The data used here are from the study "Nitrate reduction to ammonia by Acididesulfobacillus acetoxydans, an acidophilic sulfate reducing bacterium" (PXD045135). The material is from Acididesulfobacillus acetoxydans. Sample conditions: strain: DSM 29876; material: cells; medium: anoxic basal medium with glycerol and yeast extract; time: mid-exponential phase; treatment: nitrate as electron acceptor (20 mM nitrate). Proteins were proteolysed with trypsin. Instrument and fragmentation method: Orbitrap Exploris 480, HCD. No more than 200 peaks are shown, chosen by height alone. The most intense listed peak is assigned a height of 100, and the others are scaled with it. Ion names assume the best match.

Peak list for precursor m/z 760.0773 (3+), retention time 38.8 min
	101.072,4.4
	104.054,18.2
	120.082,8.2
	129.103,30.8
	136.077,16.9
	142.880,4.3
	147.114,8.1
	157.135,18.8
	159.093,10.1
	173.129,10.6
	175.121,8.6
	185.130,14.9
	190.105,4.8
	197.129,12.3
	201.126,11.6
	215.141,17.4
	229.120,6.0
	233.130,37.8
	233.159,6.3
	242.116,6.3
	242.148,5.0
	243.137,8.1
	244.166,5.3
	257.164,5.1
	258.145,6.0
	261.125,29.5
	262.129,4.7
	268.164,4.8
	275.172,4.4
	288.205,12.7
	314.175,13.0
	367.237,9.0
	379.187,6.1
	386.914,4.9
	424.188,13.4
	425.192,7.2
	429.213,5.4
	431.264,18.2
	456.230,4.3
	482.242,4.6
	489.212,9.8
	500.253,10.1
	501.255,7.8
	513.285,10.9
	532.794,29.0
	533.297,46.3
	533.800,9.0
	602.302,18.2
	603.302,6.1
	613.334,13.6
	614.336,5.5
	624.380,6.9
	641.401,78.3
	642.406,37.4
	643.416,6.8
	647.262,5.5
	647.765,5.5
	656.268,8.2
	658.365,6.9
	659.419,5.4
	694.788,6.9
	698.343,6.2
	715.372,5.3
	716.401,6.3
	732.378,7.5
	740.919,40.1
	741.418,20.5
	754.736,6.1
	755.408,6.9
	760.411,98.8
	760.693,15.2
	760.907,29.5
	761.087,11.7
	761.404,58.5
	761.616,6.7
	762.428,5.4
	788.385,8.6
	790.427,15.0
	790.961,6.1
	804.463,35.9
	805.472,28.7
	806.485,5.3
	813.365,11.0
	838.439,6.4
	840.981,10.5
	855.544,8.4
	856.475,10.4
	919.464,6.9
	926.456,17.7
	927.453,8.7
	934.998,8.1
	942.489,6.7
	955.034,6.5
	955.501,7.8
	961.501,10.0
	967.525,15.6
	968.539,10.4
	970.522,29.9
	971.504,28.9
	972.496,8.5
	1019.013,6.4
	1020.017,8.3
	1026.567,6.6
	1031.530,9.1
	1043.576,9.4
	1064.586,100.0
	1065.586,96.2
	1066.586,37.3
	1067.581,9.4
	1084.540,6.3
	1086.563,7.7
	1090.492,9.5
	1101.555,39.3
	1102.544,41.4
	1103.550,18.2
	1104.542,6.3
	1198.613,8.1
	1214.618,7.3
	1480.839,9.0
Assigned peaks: y1 +K (147.114), y2 +Q (275.172), y4 +GV (431.264), y6 +PL (641.401), y7 +Y (804.463), y8 +Y (967.525), y9 +P (1064.586), y9++ (532.794), b2 +AL (185.130), b3 +E (314.175), b4 +W (500.253), b5 +L (613.334), b7 +KD (856.475), b8 +N (970.522), b9 +M (1101.555), b10 +I (1214.618), y1-H2O (129.103), y2-H2O (257.164), y2-NH3 (258.145), y6-NH3 (624.380), b4-H2O (482.242), b7-H2O (838.439), b9-NH3 (1084.540), a2 (157.135), int. PLGV (367.237), int. PYY (424.188), int. LEW (429.213), int. NMIP (456.230), int. KDNM (489.212), imm Q (101.072), imm M (104.054), imm Y (136.077), imm W (159.093), int. PYY 13C (425.192), b5 13C (614.336), y6 13C (642.406), y7 13C (805.472), y9 13C (1065.586), y9 13C2 (1066.586), y9 13C3 (1067.581)
Ranked matches:
- ALEWLKDNMIPYYPLGVQK: 0.99
Modified residues: none; Formula: C108H164N24O28S; Mass error: +10.2 ppm; Bonds covered: 14 of 18; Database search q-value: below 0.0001; From protein: Ketoisovalerate oxidoreductase subunit VorA (DEACI_2535, A0A8S0XY86); Residues: 224-242; Measured neutral mass: 2277.210 Da; Residues whose order the peaks leave open: A1-L2, K6-D7, P14-L15, G16-V17